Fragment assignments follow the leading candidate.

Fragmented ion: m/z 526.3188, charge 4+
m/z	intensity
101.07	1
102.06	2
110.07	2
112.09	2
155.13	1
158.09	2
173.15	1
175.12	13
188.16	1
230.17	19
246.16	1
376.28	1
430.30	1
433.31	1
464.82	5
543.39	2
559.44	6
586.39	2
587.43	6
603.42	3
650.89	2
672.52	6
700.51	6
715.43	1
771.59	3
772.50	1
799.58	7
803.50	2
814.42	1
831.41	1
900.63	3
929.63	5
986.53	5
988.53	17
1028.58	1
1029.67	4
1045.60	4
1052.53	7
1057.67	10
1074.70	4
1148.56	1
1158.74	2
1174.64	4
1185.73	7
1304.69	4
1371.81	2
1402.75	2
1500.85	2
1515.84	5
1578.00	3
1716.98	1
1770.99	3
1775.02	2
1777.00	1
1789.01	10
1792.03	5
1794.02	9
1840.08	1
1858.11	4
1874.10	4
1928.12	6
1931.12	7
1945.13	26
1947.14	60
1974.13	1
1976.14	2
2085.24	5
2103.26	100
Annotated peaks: 101.07 = imm(Q), 102.06 = imm(E), 112.09 = imm(R-NH3), 158.09 = y1-NH3, 175.12 = y1, 230.17 = intact tag, 246.16 = y2, 464.82 = b4 2+, 559.44 = a1, 586.39 = y3-NH3, 587.43 = b1, 603.42 = y3, 672.52 = a2, 700.51 = b2, 715.43 = y4-NH3, 771.59 = a3, 799.58 = b3, 803.50 = y5, 1028.58 = y7-NH3, 1029.67 = a5, 1045.60 = y7, 1057.67 = b5, 1174.64 = y8, 1185.73 = b6, 1402.75 = y10, 1515.84 = y11, 1840.08 = b10-NH3
Best match: (tmt)-K(tmt)LVEEQNAEK(tmt)AR
How sure: very high
Explained intensity: 28% | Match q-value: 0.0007 | Species: Homo sapiens | Measured neutral mass: 2101.246 Da | Residues whose order the peaks leave open: A8-E9

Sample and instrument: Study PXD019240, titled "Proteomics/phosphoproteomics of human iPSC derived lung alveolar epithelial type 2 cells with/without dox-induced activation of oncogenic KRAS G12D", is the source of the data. The biological source of the sample is Homo sapiens. Experimental condition: strain: iPSC line with NKX2-1 GFP and SFTPC tdTomato reporters; material: iPSC-derived alveolar epithelial type 2 cells; genotype: doxycycline-inducible KRAS G12D in AAVS1; extract: whole proteome; tmt mix: doxycycline vs vehicle. Peptides were produced with trypsin as the protease. The mass spectrometer was Q Exactive HF-X. Fragment peaks have been charge-reduced to 1+ wherever their charge could be determined.